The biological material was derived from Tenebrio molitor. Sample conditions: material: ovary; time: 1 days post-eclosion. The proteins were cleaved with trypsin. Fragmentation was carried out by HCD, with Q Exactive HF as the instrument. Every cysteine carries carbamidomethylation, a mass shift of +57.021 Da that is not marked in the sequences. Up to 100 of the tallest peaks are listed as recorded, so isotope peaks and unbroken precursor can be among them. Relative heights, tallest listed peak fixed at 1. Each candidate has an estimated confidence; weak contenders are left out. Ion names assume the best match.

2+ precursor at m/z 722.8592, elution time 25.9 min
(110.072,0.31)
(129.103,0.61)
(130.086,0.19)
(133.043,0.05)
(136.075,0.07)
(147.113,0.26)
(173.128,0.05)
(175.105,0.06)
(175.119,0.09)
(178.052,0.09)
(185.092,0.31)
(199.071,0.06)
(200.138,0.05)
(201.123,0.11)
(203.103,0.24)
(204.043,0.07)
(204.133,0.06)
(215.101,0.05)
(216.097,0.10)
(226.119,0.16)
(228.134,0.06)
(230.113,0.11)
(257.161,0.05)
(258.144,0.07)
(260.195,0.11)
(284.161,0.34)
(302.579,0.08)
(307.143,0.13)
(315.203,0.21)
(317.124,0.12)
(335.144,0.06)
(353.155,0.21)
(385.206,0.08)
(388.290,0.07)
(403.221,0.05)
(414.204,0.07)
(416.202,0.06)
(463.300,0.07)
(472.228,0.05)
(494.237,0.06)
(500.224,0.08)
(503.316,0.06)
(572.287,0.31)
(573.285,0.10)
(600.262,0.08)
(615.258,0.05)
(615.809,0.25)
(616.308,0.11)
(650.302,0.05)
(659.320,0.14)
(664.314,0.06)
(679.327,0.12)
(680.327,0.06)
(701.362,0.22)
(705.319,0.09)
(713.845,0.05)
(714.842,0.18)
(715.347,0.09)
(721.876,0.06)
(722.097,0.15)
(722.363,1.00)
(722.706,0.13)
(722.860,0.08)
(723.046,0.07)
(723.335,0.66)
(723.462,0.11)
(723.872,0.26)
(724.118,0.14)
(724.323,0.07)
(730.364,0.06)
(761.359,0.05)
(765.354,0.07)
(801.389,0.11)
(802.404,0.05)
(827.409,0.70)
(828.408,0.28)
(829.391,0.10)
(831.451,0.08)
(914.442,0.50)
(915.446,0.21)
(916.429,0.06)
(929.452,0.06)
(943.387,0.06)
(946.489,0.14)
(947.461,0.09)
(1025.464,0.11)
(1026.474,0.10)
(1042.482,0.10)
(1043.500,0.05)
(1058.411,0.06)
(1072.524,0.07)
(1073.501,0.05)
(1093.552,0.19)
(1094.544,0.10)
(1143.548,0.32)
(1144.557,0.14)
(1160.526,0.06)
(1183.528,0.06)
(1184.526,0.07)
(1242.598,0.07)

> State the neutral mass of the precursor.
Evaluating 2 × (m/z − 1.00728) gives 1443.704 Da.

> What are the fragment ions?
* 147.113 = y1
* 315.203 = y3
* 572.287 = y5
* 659.320 = y6
* 730.364 = y7
* 827.409 = y8
* 414.204 = y8^2
* 914.442 = y9
* 1143.548 = y11
* 203.103 = b2
* 403.221 = b4
* 129.103 = y1-H2O
* 130.086 = y1-NH3
* 200.138 = y2-H2O
* 201.123 = y2-NH3
* 1025.464 = y10-NH3
* 185.092 = b2-H2O
* 284.161 = b3-H2O
* 385.206 = b4-H2O
* 175.105 = a2
* 722.860 = parent^2
* 133.043 = imm. C(cam)
* 573.285 = y5+i
* 828.408 = y8+i
* 915.446 = y9+i
* 1026.474 = y10-NH3+i
* 1144.557 = y11+i

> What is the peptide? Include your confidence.
TTVTQSPASPCPAK
Certainty: 99%
Close rivals: -
Likely interfering peptide: TNHFDNVDDKIK [z=2] - b2 216.097, y2 260.195, b3 353.155, y3 388.290, b4 500.224, y4 503.316, b8 943.387, y8 946.489, b9 1058.411, y9 1093.552